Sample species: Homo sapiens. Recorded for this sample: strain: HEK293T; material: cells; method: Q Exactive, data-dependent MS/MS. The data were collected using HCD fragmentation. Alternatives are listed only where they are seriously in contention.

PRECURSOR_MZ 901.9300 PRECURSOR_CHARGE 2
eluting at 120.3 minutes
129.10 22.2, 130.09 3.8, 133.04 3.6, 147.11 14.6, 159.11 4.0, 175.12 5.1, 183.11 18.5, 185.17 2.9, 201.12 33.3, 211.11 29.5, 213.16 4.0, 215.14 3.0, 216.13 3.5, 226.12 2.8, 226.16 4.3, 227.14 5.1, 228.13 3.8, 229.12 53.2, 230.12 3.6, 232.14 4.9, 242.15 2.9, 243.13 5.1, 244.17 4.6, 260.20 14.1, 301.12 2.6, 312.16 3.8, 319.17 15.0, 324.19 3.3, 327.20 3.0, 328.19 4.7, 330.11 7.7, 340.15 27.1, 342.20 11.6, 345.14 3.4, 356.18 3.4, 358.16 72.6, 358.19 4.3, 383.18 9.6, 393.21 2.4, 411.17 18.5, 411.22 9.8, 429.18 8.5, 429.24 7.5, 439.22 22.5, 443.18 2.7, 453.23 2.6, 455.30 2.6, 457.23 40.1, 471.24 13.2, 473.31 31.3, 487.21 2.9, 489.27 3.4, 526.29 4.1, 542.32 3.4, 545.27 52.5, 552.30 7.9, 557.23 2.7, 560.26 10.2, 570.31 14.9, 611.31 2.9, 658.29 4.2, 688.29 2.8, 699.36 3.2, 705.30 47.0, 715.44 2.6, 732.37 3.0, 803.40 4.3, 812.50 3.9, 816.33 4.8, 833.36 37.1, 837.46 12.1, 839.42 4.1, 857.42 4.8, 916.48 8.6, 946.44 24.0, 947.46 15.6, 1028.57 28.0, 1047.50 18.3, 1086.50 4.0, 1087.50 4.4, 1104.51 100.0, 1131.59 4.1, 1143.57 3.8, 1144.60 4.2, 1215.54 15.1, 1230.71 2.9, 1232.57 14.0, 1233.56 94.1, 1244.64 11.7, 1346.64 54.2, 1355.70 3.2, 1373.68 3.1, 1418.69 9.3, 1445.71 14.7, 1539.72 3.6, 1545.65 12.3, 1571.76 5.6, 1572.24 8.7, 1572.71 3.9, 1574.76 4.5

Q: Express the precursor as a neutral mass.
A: The calculation (m/z − 1.00728) × 2 returns 1801.845 Da.

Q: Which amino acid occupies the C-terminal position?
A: Arginine, R.

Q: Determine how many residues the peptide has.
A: Residue count: 16.

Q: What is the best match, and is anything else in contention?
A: EVEVIEGTLQC[Carbamidomethyl]PESGR
Reliability: good

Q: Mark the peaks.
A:
1104.51 y10
1233.56 y11
358.16 b3
1346.64 y12
229.12 b2
545.27 y5
705.30 y6
457.23 b4
833.36 y7
201.12 a2
211.11 b2-H2O
340.15 b3-H2O
946.44 y8
439.22 b4-H2O
1047.50 y9
1215.54 y11-H2O
319.17 y3
570.31 b5
1445.71 y13
471.24 int EVIE
342.20 int EVI
552.30 b5-H2O
429.24 a4
175.12 y1
243.13 int IE
232.14 y2
816.33 y7-NH3
857.42 b8
328.19 int VEV
1574.76 y14
1087.50 y10-H2O+i
839.42 b8-H2O
213.16 int VI
1086.50 y10-H2O
133.04 Imm-C(cam)
542.32 a5
324.19 int EVI-H2O
699.36 b6
215.14 int TL
185.17 int VI-CO
242.15 int LQ

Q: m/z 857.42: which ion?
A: m/z 857.42 represents b8, namely the first 8 residues (EVEVIEGT), charge 1+.

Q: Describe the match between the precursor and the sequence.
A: The theoretical value, m/z 901.9331, yields a relative error of -3.4 ppm.